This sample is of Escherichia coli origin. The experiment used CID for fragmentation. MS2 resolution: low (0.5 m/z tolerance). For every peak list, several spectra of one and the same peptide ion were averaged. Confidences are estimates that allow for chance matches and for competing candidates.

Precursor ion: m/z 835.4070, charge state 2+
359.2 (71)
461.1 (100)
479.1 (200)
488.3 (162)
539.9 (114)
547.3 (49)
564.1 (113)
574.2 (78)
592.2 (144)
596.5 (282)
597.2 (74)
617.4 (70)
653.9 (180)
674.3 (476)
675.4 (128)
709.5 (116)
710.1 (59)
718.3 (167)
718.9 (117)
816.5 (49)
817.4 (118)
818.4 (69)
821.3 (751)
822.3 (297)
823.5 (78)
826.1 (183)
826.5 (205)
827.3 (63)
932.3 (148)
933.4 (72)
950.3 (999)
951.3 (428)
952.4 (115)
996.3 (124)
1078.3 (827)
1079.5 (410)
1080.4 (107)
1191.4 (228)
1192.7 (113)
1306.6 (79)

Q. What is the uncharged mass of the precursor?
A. Result 1668.799 Da; calc: (m/z − 1.00728) × 2.

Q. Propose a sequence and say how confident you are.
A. {"SFEDIKEFGEEIAR": 0.99}

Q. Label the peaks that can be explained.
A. 950.3: y(8)+, 1078.3: y(9)+, 821.3: y(7)+, 674.3: y(6)+, 951.3: y(8)+ isotope, 1079.5: y(9)+ isotope, 822.3: y(7)+ isotope, 596.5: y(10)++, 1191.4: y(10)+, 826.5: precursor-H2O++, 479.1: b(4)+, 653.9: y(11)++, 718.3: y(12)++, 488.3: y(4)+, 932.3: y(8)-H2O+, 592.2: b(5)+, 675.4: y(6)+ isotope, 996.3: b(8)+, 539.9: y(9)++, 564.1: a(5)+, 461.1: b(4)-H2O+, 1306.6: y(11)+, 574.2: b(5)-H2O+, 359.2: y(3)+, 617.4: y(5)+